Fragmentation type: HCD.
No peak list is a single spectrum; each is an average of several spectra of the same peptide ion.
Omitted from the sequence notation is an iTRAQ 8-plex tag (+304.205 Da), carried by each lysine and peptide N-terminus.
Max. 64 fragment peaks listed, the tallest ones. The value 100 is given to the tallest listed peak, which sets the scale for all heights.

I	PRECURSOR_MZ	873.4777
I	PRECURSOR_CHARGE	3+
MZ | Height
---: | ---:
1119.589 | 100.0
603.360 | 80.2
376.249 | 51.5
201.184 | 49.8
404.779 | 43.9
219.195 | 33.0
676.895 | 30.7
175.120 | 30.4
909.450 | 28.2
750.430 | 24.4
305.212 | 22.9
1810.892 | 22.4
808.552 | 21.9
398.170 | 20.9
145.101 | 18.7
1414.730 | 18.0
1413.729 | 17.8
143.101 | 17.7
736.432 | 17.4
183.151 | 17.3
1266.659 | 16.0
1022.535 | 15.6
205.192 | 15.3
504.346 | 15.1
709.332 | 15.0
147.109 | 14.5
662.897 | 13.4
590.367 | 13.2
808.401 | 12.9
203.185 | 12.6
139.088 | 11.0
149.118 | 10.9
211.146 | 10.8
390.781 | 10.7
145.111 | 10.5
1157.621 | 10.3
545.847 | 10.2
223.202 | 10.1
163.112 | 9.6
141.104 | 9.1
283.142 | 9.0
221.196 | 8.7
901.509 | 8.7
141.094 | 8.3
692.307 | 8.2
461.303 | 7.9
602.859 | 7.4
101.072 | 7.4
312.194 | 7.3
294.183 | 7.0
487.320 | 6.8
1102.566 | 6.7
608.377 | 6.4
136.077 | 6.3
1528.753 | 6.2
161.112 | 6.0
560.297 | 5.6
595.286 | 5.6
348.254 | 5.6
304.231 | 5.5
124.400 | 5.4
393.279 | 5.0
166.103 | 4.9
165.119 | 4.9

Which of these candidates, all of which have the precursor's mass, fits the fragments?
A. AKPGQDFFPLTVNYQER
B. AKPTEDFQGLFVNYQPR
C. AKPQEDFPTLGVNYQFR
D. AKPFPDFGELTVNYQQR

Selected: A, AKPGQDFFPLTVNYQER.

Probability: 99%
Fragment matches: 101.072 is immonium Q, 136.077 is immonium Y, 175.120 is y(1), 183.151 is internal-PL-CO, 211.146 is internal-PL, 283.142 is internal-PGQ, 294.183 is internal-PLT-H2O, 305.212 is whole tag, 312.194 is internal-PLT, 348.254 is a(1), 376.249 is b(1), 398.170 is internal-PGQD, 404.779 is b(2)^2, 545.847 is b(5)^2, 560.297 is y(9)^2, 595.286 is y(4), 603.360 is b(6)^2, 676.895 is b(7)^2, 692.307 is y(5)-NH3, 709.332 is y(5), 750.430 is b(8)^2, 808.401 is y(6), 808.552 is b(2), 909.450 is y(7), 1022.535 is y(8), 1102.566 is y(9)-NH3, 1119.589 is y(9), 1266.659 is y(10), 1413.729 is y(11), 1414.730 is y(11) 13C, 1528.753 is y(12), 1810.892 is y(15)